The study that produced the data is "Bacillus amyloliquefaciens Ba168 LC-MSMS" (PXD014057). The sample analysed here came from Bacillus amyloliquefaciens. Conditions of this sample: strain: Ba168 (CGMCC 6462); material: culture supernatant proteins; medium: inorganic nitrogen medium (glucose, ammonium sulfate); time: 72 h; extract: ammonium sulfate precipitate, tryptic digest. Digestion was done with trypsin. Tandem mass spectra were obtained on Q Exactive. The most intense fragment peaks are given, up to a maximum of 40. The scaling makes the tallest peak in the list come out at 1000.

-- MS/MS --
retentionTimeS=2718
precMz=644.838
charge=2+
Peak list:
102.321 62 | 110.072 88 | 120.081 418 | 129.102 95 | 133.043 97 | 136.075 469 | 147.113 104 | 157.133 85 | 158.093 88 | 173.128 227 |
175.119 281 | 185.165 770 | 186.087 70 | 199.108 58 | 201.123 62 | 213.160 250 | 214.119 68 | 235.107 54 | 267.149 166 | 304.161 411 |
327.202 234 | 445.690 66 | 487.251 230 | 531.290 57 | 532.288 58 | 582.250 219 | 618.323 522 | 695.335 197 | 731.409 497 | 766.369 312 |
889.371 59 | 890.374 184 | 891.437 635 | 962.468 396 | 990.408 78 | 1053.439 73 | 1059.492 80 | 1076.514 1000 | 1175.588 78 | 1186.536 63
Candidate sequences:
1. LVNAC(cam)LSNIER - firm
PTMs: carbamidomethylation on C5
Neutral mass: 1287.661 Da
Residues whose order the peaks leave open: N8-I9
Peak annotations: 175.119 (y1), 304.161 (y2), 531.290 (y4), 618.323 (y5), 731.409 (y6), 891.437 (y7), 962.468 (y8), 1076.514 (y9), 1175.588 (y10), 213.160 (b2), 327.202 (b3), 158.093 (y1-NH3), 1059.492 (y9-NH3), 185.165 (a2), 173.128 (int(LS-CO)), 186.087 (int(NA)), 201.123 (int(LS)), 214.119 (int(VN)), 133.043 (imm. C(cam))